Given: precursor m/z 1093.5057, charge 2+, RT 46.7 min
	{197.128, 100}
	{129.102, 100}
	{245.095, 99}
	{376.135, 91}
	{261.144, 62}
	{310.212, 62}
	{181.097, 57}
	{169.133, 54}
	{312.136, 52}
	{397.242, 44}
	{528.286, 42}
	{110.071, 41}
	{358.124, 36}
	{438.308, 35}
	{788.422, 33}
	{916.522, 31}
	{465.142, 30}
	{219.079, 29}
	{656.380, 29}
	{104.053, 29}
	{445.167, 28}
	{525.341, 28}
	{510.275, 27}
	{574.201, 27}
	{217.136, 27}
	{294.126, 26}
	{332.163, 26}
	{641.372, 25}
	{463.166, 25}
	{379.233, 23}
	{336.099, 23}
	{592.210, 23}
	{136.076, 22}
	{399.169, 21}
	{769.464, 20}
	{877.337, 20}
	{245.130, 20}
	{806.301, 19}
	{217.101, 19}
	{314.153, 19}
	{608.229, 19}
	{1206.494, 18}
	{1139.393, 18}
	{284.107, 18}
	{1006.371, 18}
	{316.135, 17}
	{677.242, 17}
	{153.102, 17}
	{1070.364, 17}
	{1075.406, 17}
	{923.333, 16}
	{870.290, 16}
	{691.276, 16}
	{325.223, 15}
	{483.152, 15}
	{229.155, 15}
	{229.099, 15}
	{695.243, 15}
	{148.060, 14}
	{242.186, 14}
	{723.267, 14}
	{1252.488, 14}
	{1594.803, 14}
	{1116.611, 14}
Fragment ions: immonium M = 104.053; immonium Y = 136.076; y1+ = 148.060; b2-CH4SO+ = 181.097; a2+ = 217.101; b2+ = 245.095; y2+ = 261.144; internal PVI = 310.212; b3-CH4SO+ = 312.136; internal ISM-H2O = 314.153; internal PMS = 316.135; internal KPV = 325.223; internal ISM = 332.163; b3-H2O+ = 358.124; b3+ = 376.135; internal PVIS = 397.242; b4-CH4SO+ = 399.169; internal LKPV = 438.308; b4+ = 463.166; internal PVISM = 528.286; b5-H2O+ = 574.201; b5+ = 592.210; internal PVISMI = 641.372; b6-CH4SO+ = 691.276; internal PMSEYD = 723.267; y7+ = 788.422; b7-CH4SO+ = 806.301; b7+ = 870.290; b8-CH4SO+ = 877.337; y8+ = 916.522; b8-H2O+ = 923.333; b10-H2O+ = 1139.393; b11-CH4SO+ = 1206.494; b11-H2O+ = 1252.488; y14+ = 1594.803
Peptide: M[Oxidation]PMSEYDAESLKPVISMIE (70%); alternatively MPM[Oxidation]SEYDAESLKPVISMIE (25%)
Protein match: Uncharacterized protein LOC108253671 (LOC108253671, A0A1S4EN01) | Location: 18-36 | Species: Diaphorina citri | Precursor neutral mass: 2184.997 Da

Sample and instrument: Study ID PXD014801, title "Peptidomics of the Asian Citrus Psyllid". The sample was sourced from Diaphorina citri. Digestion enzyme: none used. These spectra were measured on Orbitrap Fusion Lumos.